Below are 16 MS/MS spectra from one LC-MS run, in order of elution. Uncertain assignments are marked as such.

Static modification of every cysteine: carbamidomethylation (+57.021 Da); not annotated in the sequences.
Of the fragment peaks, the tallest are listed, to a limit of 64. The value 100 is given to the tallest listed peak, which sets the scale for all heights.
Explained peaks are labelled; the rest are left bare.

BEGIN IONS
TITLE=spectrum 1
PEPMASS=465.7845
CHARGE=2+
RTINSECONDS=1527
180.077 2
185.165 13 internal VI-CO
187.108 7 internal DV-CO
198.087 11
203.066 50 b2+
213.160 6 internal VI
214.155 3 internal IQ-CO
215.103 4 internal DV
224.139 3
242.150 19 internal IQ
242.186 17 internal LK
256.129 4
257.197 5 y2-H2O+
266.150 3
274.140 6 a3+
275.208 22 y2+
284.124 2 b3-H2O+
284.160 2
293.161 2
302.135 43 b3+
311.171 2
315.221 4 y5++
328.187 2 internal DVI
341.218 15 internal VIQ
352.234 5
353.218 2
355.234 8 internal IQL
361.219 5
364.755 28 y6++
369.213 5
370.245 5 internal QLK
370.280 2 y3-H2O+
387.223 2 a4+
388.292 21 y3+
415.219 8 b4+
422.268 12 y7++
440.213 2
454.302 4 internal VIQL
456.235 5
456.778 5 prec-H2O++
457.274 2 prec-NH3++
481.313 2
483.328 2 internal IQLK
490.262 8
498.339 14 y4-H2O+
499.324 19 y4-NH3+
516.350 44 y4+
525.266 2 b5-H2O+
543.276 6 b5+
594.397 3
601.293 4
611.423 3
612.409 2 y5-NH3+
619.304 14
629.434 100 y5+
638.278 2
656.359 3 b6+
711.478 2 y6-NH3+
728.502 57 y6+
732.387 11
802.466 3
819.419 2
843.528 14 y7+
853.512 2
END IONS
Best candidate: SDVIQLKK
Probability: 0.99
Precursor error: -0.1 ppm | Cleavages seen: 6 of 7 | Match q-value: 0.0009 | Protein: Protein disulfide-isomerase (CTHT_0067360, G0SGS2) | Protein positions: 21-28

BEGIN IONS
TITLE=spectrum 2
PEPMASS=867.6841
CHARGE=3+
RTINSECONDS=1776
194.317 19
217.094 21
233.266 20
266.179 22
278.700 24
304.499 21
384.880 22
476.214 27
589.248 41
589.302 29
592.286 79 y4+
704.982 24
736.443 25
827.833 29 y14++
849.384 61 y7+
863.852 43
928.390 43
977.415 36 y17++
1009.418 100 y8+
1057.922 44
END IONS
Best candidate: WGDQCVEACGSNNLCAADCREK selected as M+1
Probability: 0.55

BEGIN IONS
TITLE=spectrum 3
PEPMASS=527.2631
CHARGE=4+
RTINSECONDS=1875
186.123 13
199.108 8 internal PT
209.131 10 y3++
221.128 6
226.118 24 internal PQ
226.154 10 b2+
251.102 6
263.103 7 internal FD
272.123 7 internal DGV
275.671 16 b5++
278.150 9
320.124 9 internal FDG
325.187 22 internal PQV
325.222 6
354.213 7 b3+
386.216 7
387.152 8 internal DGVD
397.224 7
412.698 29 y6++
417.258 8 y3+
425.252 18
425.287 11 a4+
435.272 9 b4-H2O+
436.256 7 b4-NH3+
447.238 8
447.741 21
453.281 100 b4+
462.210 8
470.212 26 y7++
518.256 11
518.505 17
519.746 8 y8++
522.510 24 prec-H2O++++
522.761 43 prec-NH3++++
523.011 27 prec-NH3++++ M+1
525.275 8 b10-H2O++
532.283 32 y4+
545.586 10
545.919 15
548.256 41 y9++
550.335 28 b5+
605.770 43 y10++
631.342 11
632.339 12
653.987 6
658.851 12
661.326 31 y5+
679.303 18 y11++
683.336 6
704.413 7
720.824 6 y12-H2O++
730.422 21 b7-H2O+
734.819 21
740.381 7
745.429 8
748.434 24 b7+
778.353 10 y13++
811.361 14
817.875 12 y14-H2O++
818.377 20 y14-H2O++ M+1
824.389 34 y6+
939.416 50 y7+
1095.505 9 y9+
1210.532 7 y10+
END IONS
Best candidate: KPQVPPTFDGVDYEDNKR selected as M+1
Probability: 0.99
Cleavages seen: 13 of 17 | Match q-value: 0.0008 | Protein: Uncharacterized protein (CTHT_0060200, G0SEZ1) | Protein positions: 13-30

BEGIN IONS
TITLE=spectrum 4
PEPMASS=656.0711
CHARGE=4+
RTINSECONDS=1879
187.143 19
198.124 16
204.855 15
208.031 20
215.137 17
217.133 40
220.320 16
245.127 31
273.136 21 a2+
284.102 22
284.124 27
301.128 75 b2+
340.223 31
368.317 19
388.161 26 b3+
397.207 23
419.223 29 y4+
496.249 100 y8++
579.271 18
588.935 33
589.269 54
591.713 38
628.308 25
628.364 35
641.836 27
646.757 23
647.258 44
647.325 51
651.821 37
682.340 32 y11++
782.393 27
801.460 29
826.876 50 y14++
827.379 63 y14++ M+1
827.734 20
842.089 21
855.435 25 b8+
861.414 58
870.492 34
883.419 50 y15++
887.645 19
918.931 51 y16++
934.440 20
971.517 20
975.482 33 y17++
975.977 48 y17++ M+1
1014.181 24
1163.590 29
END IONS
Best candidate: YHSPSVLALSSDKEDTRWEGQSK selected as M+1
Probability: 0.90
Cleavages seen: 9 of 22 | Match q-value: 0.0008 | Protein: FAD-binding FR-type domain-containing protein (CTHT_0067640, G0SGU8) | Protein positions: 354-376

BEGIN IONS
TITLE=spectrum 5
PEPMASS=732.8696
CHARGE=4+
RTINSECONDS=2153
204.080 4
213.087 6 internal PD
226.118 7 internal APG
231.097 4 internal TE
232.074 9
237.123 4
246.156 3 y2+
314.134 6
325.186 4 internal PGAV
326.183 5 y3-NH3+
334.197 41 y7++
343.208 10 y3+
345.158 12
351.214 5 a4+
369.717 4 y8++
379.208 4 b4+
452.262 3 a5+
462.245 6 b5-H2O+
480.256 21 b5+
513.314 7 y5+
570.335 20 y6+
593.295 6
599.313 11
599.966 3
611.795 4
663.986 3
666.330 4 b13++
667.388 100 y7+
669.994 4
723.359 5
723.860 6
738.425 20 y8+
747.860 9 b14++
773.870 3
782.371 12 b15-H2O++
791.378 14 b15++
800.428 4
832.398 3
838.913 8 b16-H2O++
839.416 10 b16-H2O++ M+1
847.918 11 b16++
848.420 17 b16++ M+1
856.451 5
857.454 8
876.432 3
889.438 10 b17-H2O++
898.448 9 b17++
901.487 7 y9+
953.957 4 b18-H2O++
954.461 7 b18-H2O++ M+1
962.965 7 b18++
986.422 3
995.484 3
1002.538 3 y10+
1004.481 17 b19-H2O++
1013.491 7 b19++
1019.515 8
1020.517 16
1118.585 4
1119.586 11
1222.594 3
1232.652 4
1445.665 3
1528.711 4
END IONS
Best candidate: LGAHTPPDRPMSAYSLTETYAPGAVPAR selected as M+2
Probability: 0.99
Cleavages seen: 15 of 27 | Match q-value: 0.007 | Protein: Chitin synthase (CTHT_0051660, G0SDG1) | Protein positions: 44-71

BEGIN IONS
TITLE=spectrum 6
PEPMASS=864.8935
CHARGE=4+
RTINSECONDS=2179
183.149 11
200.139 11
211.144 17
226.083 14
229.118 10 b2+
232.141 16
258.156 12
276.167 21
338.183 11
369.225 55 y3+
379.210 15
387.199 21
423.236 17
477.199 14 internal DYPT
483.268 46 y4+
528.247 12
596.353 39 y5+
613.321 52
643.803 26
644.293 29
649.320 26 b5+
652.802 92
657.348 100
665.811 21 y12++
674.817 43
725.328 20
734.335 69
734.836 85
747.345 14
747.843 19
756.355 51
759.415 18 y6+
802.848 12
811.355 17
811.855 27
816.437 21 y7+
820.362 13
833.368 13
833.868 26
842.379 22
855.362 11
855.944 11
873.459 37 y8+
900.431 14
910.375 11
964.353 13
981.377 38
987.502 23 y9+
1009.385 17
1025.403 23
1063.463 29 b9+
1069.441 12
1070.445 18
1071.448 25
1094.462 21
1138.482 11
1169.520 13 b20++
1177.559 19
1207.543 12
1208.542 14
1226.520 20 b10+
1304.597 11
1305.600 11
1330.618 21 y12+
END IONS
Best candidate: IDEKYPDSDYPTLTDKEDPDMNGGYINPPR selected as M+1
Probability: 0.90
Cleavages seen: 13 of 29 | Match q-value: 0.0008 | Protein: NADH dehydrogenase (Ubiquinone)-like protein (CTHT_0000410, G0RXU4) | Protein positions: 43-72

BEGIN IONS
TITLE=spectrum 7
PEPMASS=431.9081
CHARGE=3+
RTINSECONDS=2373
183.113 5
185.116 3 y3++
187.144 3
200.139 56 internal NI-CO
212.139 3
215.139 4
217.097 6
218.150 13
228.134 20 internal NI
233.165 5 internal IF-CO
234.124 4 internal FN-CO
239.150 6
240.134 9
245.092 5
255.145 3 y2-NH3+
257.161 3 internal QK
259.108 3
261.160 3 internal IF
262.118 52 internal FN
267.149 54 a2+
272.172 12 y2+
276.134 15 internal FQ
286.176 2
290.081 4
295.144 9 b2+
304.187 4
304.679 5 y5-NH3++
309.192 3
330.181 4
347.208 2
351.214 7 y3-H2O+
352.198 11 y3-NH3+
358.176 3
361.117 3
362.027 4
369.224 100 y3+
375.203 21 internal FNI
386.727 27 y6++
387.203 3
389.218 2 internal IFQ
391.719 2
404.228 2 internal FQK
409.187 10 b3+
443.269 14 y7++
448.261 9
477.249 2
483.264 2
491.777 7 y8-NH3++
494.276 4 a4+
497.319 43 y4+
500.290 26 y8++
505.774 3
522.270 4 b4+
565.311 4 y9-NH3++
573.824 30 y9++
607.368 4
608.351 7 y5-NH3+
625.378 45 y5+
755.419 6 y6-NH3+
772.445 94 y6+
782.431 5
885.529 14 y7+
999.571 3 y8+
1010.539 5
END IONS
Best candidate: FFNIFQKPPR
Probability: 0.99
Precursor error: -0.4 ppm | Cleavages seen: 8 of 9 | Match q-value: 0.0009 | Protein: Putative complex I protein (CTHT_0052220, G0SDL6) | Protein positions: 64-73

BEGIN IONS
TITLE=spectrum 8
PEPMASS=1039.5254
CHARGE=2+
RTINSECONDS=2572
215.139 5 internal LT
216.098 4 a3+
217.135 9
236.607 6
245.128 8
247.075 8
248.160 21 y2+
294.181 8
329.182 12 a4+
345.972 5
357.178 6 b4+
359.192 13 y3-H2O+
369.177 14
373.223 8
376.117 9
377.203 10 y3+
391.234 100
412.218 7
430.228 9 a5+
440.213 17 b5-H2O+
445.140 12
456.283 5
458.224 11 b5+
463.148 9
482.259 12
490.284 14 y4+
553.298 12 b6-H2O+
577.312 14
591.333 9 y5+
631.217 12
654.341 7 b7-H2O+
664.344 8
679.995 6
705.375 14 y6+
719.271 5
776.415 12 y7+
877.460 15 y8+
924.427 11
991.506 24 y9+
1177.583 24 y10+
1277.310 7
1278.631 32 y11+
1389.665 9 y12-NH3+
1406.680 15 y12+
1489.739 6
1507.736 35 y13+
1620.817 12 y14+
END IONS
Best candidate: AN[+0.9840]GLTLTQTWNTANTLETK
Probability: 0.90
Precursor error: +1.7 ppm | Cleavages seen: 14 of 18 | Protein: Mitochondrial outer membrane protein porin (CTHT_0063120, G0SEB1) | Protein positions: 65-83

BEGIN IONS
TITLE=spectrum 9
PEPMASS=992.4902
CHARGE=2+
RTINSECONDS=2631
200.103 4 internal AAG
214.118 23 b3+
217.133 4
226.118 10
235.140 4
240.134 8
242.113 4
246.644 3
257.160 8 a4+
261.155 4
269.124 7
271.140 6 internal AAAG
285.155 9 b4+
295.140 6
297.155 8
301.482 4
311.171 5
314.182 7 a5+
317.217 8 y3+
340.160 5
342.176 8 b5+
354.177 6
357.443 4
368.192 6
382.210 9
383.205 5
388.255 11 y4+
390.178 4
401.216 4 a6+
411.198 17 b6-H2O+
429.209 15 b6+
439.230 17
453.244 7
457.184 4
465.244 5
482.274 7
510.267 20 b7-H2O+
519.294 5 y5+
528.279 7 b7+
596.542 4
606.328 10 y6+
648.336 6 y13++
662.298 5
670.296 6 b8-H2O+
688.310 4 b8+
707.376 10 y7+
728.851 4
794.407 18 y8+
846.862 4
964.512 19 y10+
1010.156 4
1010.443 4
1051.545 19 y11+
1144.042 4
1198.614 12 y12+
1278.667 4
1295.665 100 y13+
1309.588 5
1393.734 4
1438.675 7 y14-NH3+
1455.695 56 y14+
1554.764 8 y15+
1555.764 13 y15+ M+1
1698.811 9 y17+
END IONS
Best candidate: AAAAGSVCPFSGLSTSMAGLK selected as M+1
Probability: 0.99
Cleavages seen: 15 of 20 | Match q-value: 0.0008 | Protein: Globin-sensor domain-containing protein (CTHT_0003760, G0RZQ1) | Protein positions: 249-269

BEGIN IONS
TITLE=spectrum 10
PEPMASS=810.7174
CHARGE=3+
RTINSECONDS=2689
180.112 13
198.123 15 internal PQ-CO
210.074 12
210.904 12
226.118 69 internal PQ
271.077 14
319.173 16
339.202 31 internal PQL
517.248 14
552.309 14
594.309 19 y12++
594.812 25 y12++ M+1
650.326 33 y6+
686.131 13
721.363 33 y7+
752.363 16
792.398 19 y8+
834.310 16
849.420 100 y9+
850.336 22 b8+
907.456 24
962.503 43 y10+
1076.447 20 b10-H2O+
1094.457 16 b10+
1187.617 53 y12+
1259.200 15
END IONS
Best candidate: QADGSYNNIMFPQLGAAGSPYAR selected as M+2
Probability: 0.90
Cleavages seen: 8 of 22 | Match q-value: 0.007 | Protein: Fatty acid oxygenase-like protein (CTHT_0019380, G0S322) | Protein positions: 170-192

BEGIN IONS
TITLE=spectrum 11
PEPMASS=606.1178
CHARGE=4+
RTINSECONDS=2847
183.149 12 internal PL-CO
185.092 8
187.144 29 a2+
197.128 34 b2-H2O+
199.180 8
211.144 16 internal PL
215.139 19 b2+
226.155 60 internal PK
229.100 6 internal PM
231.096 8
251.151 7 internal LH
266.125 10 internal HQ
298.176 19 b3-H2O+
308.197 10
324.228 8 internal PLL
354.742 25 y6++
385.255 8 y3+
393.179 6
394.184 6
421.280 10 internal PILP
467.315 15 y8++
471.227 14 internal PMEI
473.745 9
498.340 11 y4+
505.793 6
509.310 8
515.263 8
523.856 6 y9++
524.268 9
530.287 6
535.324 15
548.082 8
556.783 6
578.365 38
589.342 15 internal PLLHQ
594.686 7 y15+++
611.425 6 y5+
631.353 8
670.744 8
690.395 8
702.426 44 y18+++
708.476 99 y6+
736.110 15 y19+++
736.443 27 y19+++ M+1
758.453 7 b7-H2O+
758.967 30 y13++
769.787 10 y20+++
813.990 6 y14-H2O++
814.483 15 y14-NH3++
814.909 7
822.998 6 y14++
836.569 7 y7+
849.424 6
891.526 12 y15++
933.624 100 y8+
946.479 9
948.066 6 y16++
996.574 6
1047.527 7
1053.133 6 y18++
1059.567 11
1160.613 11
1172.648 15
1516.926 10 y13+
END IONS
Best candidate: LTTPLLHQPMEIIPKPILPLR selected as M+1
Probability: 0.99
Cleavages seen: 14 of 20 | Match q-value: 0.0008 | Protein: Amine oxidase domain-containing protein (CTHT_0057670, G0SCL6) | Protein positions: 639-659

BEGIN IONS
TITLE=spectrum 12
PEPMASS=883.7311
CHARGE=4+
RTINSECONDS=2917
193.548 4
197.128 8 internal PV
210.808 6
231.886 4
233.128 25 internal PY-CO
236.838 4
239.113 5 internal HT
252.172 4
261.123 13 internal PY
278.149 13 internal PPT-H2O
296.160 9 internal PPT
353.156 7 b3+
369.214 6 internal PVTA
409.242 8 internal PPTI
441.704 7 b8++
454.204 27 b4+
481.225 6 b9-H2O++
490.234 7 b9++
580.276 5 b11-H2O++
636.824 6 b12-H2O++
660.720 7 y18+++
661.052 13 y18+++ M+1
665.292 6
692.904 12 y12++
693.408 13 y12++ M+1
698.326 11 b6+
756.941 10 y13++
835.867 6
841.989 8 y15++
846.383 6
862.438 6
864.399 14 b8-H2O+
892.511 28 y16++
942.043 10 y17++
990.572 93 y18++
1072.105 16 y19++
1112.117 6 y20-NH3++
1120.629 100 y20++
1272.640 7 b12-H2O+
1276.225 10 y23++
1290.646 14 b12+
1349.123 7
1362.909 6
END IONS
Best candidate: SQHTPFPSPPTIPYPVTAVQPQTVASFPLRLR selected as M+2
Probability: 0.90
Cleavages seen: 13 of 31 | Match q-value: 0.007 | Protein: Ubiquinone biosynthesis monooxygenase-like protein (CTHT_0057100, G0SCG2) | Protein positions: 325-356

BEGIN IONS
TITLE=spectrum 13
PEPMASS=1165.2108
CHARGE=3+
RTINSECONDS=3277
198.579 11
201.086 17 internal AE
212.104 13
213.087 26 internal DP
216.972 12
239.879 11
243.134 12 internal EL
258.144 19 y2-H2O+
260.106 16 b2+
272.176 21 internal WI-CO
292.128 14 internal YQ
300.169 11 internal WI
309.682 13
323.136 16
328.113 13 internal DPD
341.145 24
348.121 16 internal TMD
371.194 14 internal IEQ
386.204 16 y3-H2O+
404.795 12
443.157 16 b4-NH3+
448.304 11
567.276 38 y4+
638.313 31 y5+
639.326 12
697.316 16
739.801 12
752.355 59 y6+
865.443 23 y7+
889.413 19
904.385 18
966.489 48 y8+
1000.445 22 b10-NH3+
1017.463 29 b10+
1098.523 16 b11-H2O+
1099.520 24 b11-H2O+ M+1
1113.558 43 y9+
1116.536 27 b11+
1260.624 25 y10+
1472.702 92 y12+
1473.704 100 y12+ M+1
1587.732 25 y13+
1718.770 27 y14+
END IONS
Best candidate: QMAELTGSQAVWIEQTMDPDFFTLNAYQEK selected as M+2
Probability: 0.90
Cleavages seen: 13 of 29 | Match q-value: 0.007 | Protein: SURF1-like protein (CTHT_0013070, G0S1C1) | Protein positions: 255-284

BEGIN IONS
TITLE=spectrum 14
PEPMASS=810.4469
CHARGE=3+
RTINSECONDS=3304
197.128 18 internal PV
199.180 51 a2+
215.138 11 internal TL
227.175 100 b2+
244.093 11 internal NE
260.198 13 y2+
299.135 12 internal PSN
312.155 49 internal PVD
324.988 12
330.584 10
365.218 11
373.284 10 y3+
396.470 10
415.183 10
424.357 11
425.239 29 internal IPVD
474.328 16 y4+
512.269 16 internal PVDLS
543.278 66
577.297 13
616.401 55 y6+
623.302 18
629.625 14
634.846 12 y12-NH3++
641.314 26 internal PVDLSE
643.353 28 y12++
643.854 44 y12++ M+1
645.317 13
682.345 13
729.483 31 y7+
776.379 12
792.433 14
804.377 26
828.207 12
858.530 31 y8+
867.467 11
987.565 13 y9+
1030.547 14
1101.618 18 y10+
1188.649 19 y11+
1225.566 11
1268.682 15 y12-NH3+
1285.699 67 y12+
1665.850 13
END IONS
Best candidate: LLIPVDLSEYPSNEEIAATLLK selected as M+1
Probability: 0.99
Cleavages seen: 11 of 21 | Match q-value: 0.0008 | Protein: ATP citrate synthase (CTHT_0015970, G0S248) | Protein positions: 171-192

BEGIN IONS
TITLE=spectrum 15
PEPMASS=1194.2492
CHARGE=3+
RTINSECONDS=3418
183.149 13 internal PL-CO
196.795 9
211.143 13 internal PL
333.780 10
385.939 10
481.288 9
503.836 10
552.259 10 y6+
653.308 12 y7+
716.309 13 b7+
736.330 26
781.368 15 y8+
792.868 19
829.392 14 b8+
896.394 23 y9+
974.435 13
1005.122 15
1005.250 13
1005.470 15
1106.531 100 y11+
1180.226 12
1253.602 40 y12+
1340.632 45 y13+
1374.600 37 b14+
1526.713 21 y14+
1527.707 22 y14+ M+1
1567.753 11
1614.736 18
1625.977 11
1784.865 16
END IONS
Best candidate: VVGDESELGSSAENPLLVGLSWSFPIDQTSSSSGK selected as M+1
Probability: 0.90
Cleavages seen: 11 of 34 | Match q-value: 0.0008 | Protein: Phosphotransferase (CTHT_0041180, G0SA67) | Protein positions: 173-207

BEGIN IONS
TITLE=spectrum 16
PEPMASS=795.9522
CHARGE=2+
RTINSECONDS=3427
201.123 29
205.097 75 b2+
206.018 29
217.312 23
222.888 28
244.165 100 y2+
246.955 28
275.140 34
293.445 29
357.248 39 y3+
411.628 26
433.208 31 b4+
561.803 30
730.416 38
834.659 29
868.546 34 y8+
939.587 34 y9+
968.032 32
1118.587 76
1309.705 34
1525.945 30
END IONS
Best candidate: FGVEAFADALLVIPK selected as M+1
Probability: 0.90
Cleavages seen: 6 of 14 | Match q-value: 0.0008 | Protein: T-complex protein 1 subunit zeta (CTHT_0019120, G0S2Z9) | Protein positions: 438-452

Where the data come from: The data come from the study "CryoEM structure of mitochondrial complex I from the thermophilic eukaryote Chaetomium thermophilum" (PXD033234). The origin of the sample is Thermochaetoides thermophila. Mitochondrial complex I was purified from the thermophilic fungus Chaetomium thermophilum for a cryo-EM structure study. A single proteomic run checks the protein composition of the purified complex. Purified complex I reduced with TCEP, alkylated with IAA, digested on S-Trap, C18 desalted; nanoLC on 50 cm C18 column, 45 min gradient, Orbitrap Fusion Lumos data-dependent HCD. Sample details: material: purified mitochondrial complex I. Protein digestion was performed with trypsin. The instrument in this experiment was Orbitrap Fusion Lumos; ions were fragmented by HCD.